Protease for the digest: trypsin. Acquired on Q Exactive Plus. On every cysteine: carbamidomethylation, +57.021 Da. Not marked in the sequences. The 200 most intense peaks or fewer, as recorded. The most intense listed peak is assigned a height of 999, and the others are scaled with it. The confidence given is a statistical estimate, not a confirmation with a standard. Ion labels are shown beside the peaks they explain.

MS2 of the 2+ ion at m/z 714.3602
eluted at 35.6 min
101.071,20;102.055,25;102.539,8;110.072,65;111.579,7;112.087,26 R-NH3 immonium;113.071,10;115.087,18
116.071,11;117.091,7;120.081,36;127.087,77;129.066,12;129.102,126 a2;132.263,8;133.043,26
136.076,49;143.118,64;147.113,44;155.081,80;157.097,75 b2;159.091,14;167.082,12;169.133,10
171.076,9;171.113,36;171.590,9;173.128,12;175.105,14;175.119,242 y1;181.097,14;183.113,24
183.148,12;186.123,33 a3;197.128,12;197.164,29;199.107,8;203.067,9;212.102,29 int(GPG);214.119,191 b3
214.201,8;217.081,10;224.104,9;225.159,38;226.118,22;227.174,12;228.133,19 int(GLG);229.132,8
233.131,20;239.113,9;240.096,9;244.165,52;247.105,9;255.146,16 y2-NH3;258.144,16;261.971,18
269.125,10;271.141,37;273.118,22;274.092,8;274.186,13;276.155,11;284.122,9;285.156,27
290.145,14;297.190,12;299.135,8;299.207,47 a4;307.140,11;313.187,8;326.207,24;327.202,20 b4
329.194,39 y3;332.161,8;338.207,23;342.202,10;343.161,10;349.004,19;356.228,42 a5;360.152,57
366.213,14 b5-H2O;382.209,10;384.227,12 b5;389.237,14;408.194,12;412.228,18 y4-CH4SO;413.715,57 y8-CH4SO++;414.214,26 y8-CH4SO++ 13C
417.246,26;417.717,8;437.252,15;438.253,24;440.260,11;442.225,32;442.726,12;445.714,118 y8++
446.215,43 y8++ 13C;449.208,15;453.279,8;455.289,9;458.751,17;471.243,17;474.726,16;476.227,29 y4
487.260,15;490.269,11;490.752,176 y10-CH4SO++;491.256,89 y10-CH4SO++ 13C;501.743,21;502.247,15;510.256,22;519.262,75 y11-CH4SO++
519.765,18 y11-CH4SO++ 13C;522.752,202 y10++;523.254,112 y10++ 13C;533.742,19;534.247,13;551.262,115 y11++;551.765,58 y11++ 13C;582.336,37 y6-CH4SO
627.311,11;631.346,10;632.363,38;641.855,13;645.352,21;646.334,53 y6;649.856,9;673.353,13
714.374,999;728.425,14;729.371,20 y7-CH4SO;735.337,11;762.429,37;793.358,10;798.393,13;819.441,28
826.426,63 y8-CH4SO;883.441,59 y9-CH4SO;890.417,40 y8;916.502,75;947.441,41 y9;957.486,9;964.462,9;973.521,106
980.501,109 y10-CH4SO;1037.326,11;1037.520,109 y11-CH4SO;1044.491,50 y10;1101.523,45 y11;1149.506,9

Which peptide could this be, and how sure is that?
GVGLGPGPM[+15.9949]GLM[+15.9949]GPR, probability 99%

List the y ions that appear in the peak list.
y1, y3, y4, y6, y8, y9, y10 and y11.

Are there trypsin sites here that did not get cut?
No missed cleavages.